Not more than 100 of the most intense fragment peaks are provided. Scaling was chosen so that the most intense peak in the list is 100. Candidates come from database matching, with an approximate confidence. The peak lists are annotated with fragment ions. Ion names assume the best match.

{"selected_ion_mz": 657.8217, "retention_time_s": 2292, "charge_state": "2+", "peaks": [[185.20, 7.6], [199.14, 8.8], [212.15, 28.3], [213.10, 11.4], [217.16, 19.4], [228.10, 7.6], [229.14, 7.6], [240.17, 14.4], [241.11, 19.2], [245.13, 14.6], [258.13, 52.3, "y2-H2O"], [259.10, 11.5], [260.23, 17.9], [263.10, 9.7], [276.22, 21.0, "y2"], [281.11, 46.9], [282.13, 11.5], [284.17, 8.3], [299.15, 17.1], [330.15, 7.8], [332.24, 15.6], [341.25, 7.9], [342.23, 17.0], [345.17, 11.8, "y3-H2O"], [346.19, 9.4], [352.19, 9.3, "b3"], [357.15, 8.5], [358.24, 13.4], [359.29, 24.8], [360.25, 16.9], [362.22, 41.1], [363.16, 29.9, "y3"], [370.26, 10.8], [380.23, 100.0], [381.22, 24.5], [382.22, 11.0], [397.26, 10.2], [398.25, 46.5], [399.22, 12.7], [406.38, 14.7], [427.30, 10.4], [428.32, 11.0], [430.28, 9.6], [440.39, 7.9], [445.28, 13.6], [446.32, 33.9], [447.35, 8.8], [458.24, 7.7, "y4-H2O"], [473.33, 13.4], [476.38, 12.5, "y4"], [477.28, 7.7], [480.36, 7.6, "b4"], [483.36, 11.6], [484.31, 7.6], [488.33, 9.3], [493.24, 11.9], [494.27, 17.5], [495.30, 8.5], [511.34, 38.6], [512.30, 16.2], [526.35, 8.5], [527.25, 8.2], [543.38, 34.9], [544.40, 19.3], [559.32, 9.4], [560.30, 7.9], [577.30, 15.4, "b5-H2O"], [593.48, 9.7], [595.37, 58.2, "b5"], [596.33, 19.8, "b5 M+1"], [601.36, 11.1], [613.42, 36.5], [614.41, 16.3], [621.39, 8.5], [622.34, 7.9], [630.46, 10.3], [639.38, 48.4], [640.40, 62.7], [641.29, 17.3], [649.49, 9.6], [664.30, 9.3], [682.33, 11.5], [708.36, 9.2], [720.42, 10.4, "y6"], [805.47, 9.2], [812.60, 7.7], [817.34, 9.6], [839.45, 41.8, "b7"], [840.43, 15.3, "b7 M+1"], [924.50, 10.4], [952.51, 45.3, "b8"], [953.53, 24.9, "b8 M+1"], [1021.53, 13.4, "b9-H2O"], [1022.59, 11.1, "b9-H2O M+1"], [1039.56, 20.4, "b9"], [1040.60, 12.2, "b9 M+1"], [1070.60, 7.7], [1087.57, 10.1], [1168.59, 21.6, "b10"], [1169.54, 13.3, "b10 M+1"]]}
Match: FGFKDPFLSEQ (90%)
Modifications: none; Elemental formula: C63H87N13O18; Precursor error: -0.3 ppm; Residues the ladder does not order: F1-F3, P6-F7

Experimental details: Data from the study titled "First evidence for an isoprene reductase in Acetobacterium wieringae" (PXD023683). Experimental condition: organism: enrichment culture (Acetobacterium wieringae and Comamonas sp.); material: cells; medium: H2/bicarbonate minimal medium; treatment: no isoprene; time: 10 days. Proteins were cut into peptides with trypsin. The spectra come from Orbitrap Fusion Lumos, and fragmentation was by HCD. Expect fragment mass errors of up to 0.5 m/z.